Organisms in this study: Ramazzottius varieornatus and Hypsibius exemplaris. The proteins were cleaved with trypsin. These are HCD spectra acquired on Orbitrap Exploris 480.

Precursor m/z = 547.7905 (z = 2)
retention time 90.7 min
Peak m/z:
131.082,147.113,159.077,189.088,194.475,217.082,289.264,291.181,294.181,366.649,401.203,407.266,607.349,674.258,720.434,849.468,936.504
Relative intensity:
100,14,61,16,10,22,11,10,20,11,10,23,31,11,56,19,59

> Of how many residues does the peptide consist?
Length: 10 residues.

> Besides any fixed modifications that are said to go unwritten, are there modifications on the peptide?
Modifications to report: none.

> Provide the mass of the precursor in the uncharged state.
1093.566 Da; that is (m/z − 1.00728) times 2.

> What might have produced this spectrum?
1) SASELAELFK [secure]

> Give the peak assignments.
131.082 a(2), 147.113 y(1), 159.077 b(2), 189.088 int SE-28, 217.082 int SE, 294.181 y(2), 401.203 int ASEL, 407.266 y(3), 607.349 y(5), 720.434 y(6), 849.468 y(7), 936.504 y(8)

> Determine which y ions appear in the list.
y1, y2, y3, y5, y6, y7 and y8.